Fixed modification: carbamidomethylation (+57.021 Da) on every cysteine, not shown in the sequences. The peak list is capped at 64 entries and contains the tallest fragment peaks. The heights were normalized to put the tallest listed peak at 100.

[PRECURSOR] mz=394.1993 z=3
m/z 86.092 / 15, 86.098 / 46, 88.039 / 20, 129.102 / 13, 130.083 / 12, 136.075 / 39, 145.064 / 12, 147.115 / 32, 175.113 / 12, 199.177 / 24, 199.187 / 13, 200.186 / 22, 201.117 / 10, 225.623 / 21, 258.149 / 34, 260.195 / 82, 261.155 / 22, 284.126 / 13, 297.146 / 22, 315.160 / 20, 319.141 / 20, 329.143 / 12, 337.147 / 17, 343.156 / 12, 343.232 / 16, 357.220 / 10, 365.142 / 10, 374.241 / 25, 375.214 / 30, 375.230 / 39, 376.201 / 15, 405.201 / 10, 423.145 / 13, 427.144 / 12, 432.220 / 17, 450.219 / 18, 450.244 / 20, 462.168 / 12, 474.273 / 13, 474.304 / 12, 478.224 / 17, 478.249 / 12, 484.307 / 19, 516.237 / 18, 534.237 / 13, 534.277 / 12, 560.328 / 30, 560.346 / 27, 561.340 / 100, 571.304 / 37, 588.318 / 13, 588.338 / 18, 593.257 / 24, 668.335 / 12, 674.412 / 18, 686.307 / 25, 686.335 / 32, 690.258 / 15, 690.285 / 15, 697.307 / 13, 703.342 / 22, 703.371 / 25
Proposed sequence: IGSGYDNVDIK, high, 99%
Modified residues: none
Theoretical neutral mass: 1179.5772 Da
Error: -0.9 ppm
Explained intensity: 38%
Backbone bonds with an ion: 7 of 10
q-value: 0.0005
Taxon: Homo sapiens
Residues whose order the peaks leave open: I1-S3, N7-V8
Annotated peaks:
m/z 86.092 / 15 n/a, 86.098 / 46 imm L/I, 88.039 / 20 imm D, 129.102 / 13 y(1)-H2O, 130.083 / 12 n/a, 136.075 / 39 imm Y, 145.064 / 12 n/a, 147.115 / 32 y(1), 175.113 / 12 n/a, 199.177 / 24 n/a, 199.187 / 13 n/a, 200.186 / 22 n/a, 201.117 / 10 n/a, 225.623 / 21 n/a, 258.149 / 34 b(3), 260.195 / 82 y(2), 261.155 / 22 n/a, 284.126 / 13 n/a, 297.146 / 22 n/a, 315.160 / 20 b(4), 319.141 / 20 n/a, 329.143 / 12 n/a, 337.147 / 17 n/a, 343.156 / 12 n/a, 343.232 / 16 n/a, 357.220 / 10 y(3)-H2O, 365.142 / 10 n/a, 374.241 / 25 n/a, 375.214 / 30 n/a, 375.230 / 39 y(3), 376.201 / 15 n/a, 405.201 / 10 n/a, 423.145 / 13 n/a, 427.144 / 12 n/a, 432.220 / 17 n/a, 450.219 / 18 n/a, 450.244 / 20 n/a, 462.168 / 12 n/a, 474.273 / 13 n/a, 474.304 / 12 n/a, 478.224 / 17 b(5), 478.249 / 12 n/a, 484.307 / 19 n/a, 516.237 / 18 n/a, 534.237 / 13 n/a, 534.277 / 12 n/a, 560.328 / 30 n/a, 560.346 / 27 n/a, 561.340 / 100 n/a, 571.304 / 37 y(5)-NH3, 588.318 / 13 n/a, 588.338 / 18 y(5), 593.257 / 24 b(6), 668.335 / 12 n/a, 674.412 / 18 n/a, 686.307 / 25 n/a, 686.335 / 32 y(6)-NH3, 690.258 / 15 n/a, 690.285 / 15 b(7)-NH3, 697.307 / 13 n/a, 703.342 / 22 n/a, 703.371 / 25 y(6)

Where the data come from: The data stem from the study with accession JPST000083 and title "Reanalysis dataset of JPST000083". The sample was prepared from Homo sapiens. Experimental condition: strain: 414C2 induced pluripotent stem cell line; material: cells. Proteolytic enzyme: trypsin. Spectra from TripleTOF 5600.